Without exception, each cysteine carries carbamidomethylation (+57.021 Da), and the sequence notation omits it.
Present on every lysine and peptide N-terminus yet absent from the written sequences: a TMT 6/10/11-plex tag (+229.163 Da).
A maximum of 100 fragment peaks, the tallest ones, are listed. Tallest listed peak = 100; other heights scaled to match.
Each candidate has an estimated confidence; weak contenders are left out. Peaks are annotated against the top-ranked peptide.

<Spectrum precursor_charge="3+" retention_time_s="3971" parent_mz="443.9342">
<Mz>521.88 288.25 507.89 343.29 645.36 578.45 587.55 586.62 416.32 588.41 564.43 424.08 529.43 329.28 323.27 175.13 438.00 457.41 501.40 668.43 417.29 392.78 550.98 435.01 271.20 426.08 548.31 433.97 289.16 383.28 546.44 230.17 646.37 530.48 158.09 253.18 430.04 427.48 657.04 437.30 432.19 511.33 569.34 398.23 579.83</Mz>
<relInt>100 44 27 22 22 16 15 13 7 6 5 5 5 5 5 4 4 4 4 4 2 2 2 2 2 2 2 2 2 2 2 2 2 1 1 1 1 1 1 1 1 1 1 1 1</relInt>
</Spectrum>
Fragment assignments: 175.13: y1, 271.20: y2-NH3, 288.25: y2, 323.27: y5++, 329.28: b1, 343.29: b4++, 416.32: b2, 457.41: b6++, 521.88: b7++, 529.43: b3, 530.48: b3 isotope, 548.31: y4, 578.45: b8++, 645.36: y5, 646.37: y5 isotope, 668.43: b4-NH3
Ranked matches: {"VSIRPMELR": 0.99}
Chemical formula: C55[13C]4H105N16[15N]O15S; Theoretical neutral mass: 1328.7801 Da; Precursor mass error: +0.5 ppm; Intensity explained: 68%; Backbone bonds with an ion: 8 of 8; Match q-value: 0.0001; Protein: Neurobeachin-like protein 2 (NBEAL2, Q6ZNJ1); Organism: Homo sapiens; Observed mass: 1328.781 Da; Order taken from the database: none

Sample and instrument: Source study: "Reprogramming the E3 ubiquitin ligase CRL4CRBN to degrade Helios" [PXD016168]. The sample analysed here came from Homo sapiens. Sample details: run type: fraction series; strain: Jurkat; material: cells; health: T-cell acute lymphoblastic leukemia cell line; time: 4 hours; tmt channels: vehicle (DMSO) x3, ALV1 1 µM, ALV2 1 µM; fraction: 12. Proteolysis: trypsin. MS/MS on Orbitrap Fusion Lumos, fragmentation by CID. Fragments were measured at unit resolution, so match them within 0.5 m/z.